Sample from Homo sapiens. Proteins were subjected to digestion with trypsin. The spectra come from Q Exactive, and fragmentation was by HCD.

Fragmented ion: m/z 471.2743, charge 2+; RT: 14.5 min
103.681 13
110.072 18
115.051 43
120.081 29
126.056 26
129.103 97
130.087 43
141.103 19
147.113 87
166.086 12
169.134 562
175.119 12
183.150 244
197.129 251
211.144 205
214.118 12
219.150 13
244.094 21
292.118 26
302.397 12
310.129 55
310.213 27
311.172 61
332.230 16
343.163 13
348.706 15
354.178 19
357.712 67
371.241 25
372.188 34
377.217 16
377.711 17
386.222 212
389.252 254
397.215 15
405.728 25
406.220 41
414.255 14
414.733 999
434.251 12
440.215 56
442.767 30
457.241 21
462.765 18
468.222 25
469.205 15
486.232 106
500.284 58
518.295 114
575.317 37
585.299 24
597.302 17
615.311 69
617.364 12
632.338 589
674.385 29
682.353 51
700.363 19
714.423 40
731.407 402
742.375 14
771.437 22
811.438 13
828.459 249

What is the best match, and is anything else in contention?
LPVNEK(gg)K
Reliability: 0.99

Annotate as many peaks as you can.
147.113 -> y1, 389.252 -> y2, 518.295 -> y3, 632.338 -> y4, 731.407 -> y5, 828.459 -> y6, 414.733 -> y6(2+), 211.144 -> b2, 310.213 -> b3, 129.103 -> y1-H2O, 130.087 -> y1-NH3, 371.241 -> y2-H2O, 500.284 -> y3-H2O, 615.311 -> y4-NH3, 811.438 -> y6-NH3, 405.728 -> y6-H2O(2+), 406.220 -> y6-NH3(2+), 183.150 -> a2, 462.765 -> precursor-NH3(2+), 169.134 -> internal PV-CO, 197.129 -> internal PV, 214.118 -> internal VN, 244.094 -> internal NE, 311.172 -> internal PVN, 343.163 -> internal VNE, 354.178 -> internal EK(gg)-H2O, 372.188 -> internal EK(gg), 440.215 -> internal PVNE, 468.222 -> internal NEK(gg)-H2O, 486.232 -> internal NEK(gg), 585.299 -> internal VNEK(gg), 682.353 -> internal PVNEK(gg)

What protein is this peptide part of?
Protein wntless homolog (WLS, Q5T9L3), residues 201 to 207; the same sequence is also encoded elsewhere (other genes: 1).

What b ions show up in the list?
b2 and b3.

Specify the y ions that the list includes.
y1, y2, y3, y4, y5 and y6.